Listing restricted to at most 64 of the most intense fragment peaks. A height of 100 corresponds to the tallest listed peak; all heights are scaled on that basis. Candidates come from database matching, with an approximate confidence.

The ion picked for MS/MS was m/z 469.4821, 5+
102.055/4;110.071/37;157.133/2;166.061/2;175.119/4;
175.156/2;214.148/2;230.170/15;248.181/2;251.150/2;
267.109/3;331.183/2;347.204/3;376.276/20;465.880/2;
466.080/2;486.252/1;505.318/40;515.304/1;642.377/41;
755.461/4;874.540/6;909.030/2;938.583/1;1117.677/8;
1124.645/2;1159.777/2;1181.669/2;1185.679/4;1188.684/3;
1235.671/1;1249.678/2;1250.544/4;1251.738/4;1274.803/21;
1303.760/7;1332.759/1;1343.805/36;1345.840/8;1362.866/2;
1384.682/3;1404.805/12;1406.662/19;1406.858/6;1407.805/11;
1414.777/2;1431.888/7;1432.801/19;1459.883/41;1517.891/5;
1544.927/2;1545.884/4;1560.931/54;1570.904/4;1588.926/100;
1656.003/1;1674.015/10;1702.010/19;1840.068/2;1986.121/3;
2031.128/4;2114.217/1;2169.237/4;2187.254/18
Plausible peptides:
#1 [TMT6plex]-NTK[TMT6plex]K[TMT6plex]DANEIHEK[TMT6plex] - 99%
Calculated mass: 2342.3729 Da; Precursor mass error: +0.5 ppm; Matched intensity: 66%; Bond coverage: 8 of 11; Species: Homo sapiens; Precursor neutral mass: 2342.374 Da
Labelled peaks: 1588.926 -> b8, 1560.931 -> a8, 1459.883 -> b7, 642.377 -> y3, 505.318 -> y2, 110.071 -> Imm-H, 1274.803 -> b5, 376.276 -> y1, 1702.010 -> b9, 230.170 -> whole tag, 1674.015 -> a9, 1345.840 -> b6, 1431.888 -> a7, 755.461 -> y4, 102.055 -> Imm-E, 1570.904 -> b8-H2O, 267.109 -> HE internal, 466.080 -> parent-NH3^5, 251.150 -> IH internal, 1159.777 -> b4, 465.880 -> parent-H2O^5

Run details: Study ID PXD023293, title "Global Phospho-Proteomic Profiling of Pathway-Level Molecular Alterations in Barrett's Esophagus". The sample was prepared from Homo sapiens. Conditions of this sample: material: esophageal biopsy; multiplexed: Barrett's esophagus, paired adjacent normal and non-Barrett's control biopsies. Proteolytic enzyme: trypsin. Instrument for these spectra: Q Exactive HF-X. Note that fragments of known charge are reported as if singly charged.